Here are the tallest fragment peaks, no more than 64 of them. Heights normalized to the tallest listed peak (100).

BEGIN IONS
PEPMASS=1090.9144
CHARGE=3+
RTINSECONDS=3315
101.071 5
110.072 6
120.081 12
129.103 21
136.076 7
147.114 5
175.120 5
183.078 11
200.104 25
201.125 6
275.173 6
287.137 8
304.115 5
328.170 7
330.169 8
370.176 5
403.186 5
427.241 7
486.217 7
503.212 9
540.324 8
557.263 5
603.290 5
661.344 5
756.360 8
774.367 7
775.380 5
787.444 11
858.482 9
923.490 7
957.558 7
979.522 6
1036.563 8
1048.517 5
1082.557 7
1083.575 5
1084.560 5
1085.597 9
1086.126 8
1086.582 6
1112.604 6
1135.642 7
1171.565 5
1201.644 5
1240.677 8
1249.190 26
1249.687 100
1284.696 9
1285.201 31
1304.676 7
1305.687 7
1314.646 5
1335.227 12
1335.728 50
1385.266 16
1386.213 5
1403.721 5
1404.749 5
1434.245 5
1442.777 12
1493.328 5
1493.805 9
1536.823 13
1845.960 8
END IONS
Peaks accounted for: {"y1 +K": 147.114, "y2 +Q": 275.173, "y7": 787.444, "y8 +A": 858.482, "y9 +V": 957.558, "y20^2": 979.522, "y22^2 +VL": 1085.597, "y25^2 +PMV": 1249.190, "y26^2 +A": 1284.696, "y27^2 +T": 1335.227, "b2 +AQ": 200.104, "b3 +S": 287.137, "b5 +TD": 503.212, "b8 +VTA": 774.367, "y1-H2O": 129.103, "y25-NH3^2": 1240.677, "b2-NH3": 183.078, "b4-H2O": 370.176, "b8-H2O": 756.360, "int(STD)": 304.115, "int(PMV)": 328.170, "int(SEI)": 330.169, "int(STDV)": 403.186, "int(PMVV)": 427.241, "int(PMVVL)": 540.324, "immonium Q": 101.071}
Candidate peptides:
- AQSTDVTAPMVVLINAGSASASEIVAGALRDQK [90%]
Modifications: none
Monoisotopic mass: 3269.6926 Da
Error: +8.8 ppm
Explained intensity: 37%
Protein's organism: Nitratidesulfovibrio vulgaris
Residues whose order the peaks leave open: A1-Q2, T4-D5, P9-V11, V12-L13, I14-I24, G27-D31

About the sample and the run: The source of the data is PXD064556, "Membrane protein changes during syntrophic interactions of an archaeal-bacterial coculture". Species listed for the study: Nitratidesulfovibrio vulgaris str. Hildenborough and Methanococcus maripaludis S2. Recorded for this sample: material: whole cells; medium: CCMA medium, anaerobic, 37 °C; time: stationary phase. Digestion was done with trypsin. Spectra were recorded on Orbitrap Exploris 480 using HCD fragmentation.